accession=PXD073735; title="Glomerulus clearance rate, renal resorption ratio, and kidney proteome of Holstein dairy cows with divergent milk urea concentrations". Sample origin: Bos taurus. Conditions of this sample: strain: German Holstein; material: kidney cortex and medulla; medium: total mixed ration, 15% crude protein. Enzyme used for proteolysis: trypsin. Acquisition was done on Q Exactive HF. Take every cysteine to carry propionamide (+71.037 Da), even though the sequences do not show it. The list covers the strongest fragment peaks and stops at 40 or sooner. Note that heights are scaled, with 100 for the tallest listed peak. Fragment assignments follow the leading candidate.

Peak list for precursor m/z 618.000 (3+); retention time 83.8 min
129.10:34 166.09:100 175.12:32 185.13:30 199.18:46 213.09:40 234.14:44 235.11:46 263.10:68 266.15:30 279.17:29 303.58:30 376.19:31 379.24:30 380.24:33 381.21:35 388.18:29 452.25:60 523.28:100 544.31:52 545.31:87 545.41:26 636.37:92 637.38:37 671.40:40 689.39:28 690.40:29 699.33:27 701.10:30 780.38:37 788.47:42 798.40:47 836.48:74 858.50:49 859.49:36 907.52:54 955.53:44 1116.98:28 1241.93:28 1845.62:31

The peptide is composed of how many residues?
18 amino acid residues.

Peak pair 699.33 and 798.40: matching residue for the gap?
The match is valine (V): gap 99.07, residue mass 99.07.

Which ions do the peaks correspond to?
mz,ion
234.14,y2 +SK
381.21,y3 +F
452.25,y4 +A
523.28,y5 +A
636.37,y6 +L
836.48,y8 +SI
907.52,y9 +A
388.18,b4
699.33,b7 +PDV
798.40,b8 +V
129.10,y1-H2O
780.38,b8-H2O

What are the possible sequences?
ASQTPDVVFASILAAFSK
Estimated confidence: 0.99
Also possible: none